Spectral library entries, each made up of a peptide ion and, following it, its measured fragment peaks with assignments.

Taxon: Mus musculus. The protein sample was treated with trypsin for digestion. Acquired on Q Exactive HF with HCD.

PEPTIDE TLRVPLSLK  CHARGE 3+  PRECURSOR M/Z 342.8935
101.071 72
103.022 352
112.087 81 imm(R-NH3)
118.999 151
120.081 112
123.117 212
129.102 604 y(1)-H2O+
130.086 607 y(1)-NH3+
134.993 180
137.009 124
143.094 150
147.113 999 y(1)+
147.125 70
169.134 81
173.129 285 int(LS-CO)
183.150 160 int(PL-CO)
184.133 74
186.124 138 b(3)++
187.144 538 a(2)+
191.074 72
193.139 109
201.124 160 int(LS)
202.108 146
205.036 98
207.051 91
211.145 135 int(PL)
212.656 156
221.012 72
221.661 348
229.119 95
234.650 185
235.658 111 b(4)++
250.154 186
253.166 133
260.196 303 y(2)+
270.188 321
275.179 90 b(5)-H2O++
279.188 80 y(5)++
284.184 241 b(5)++
298.175 119 int(PLS)
301.330 319
341.267 171
345.238 72
346.148 75
347.228 599 y(3)+
353.228 104 b(3)-H2O+
360.165 101
371.240 629 b(3)+
381.225 79
406.771 280 y(7)++
442.312 261 a(4)+
446.238 120
452.297 193 b(4)-H2O+
460.314 286 y(4)+
463.313 447 y(8)++
470.308 755 b(4)+
553.347 119
557.368 196 y(5)+
560.267 83
638.437 90
648.419 104
666.426 181
751.519 143
779.512 80
How sure: confident

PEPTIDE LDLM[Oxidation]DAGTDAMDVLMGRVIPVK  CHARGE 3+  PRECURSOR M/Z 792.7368
120.081 299
129.102 217 y(1)-H2O+
130.086 221 y(1)-NH3+
136.076 67
147.113 508 y(1)+
169.134 191 int(PV-CO)
180.101 244
183.113 89
183.149 116 int(IP-CO)
197.128 200 int(PV)
201.123 230 a(2)+
211.143 68 int(IP)
215.139 85
229.118 300 b(2)+
246.181 85 y(2)+
261.127 167 int(LM[Oxidation])
263.069 146 int(M[Oxidation]D)
283.139 102
301.323 375
334.106 117 int(M[Oxidation]DA)
342.202 298 b(3)+
343.234 999 y(3)+
366.176 82
376.153 225 int(DLM[Oxidation])
456.317 71 y(4)+
479.262 70
489.239 96 b(4)+
497.269 119
556.356 68 y(10)++
557.319 67
562.215 82
596.336 107
611.303 67 b(6)-CH4SO+
679.387 80 y(12)++
695.363 74
714.902 109 y(13)++
727.907 83
736.921 846
752.429 126
768.511 134 y(7)+
772.412 89 y(14)++
772.917 126 y(14)++ iso1
786.732 66 precursor-H2O+++
822.941 122 y(15)++
851.455 487 y(16)++
877.500 231
886.977 286 y(17)++
899.552 189 y(8)+
944.487 535 y(18)++
976.581 184
986.001 86 y(19)-CH4SO++
986.503 127 y(19)-CH4SO++ iso1
1012.629 227 y(9)+
1018.006 144 y(19)++
1089.641 110
1111.689 107 y(10)+
1190.698 139
1213.654 67
1226.736 149 y(11)+
1357.750 97 y(12)+
1359.680 176
1375.798 180
1430.705 71
1545.725 120
How sure: confident

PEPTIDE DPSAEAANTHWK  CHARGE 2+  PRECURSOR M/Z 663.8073
110.072 249 imm(H)
129.102 180 y(1)-H2O+
147.113 290 y(1)+
153.188 98
159.077 121 int(SA)
159.091 142 imm(W)
167.082 177
185.092 974 a(2)+
201.086 99 int(AE)
213.087 590 b(2)+
218.160 191
218.180 684
218.203 518
218.232 130
226.085 103
244.165 200
264.098 113
270.107 131
281.113 140
282.108 730 b(3)-H2O+
299.140 103
300.118 469 b(3)+
301.335 535
309.110 141
325.151 106
333.193 394 y(2)+
335.135 144
353.148 622 b(4)-H2O+
371.156 190 b(4)+
385.174 105 int(PSAE)
412.182 138
456.160 96
470.250 373 y(3)+
500.199 319 b(5)+
519.247 120
521.241 131
571.226 187
597.784 155 y(11)-NH3++
606.290 435 y(11)++
606.800 317
624.268 110 b(7)-H2O+
632.313 195
635.365 243
643.340 306
654.333 114
654.811 248
655.327 165
659.384 200
678.829 133
685.343 205 y(5)+
727.349 150
756.379 584 y(6)+
757.372 156
776.385 126
827.421 924 y(7)+
956.459 999 y(8)+
1017.569 168
1027.494 650 y(9)+
1114.528 699 y(10)+
How sure: confident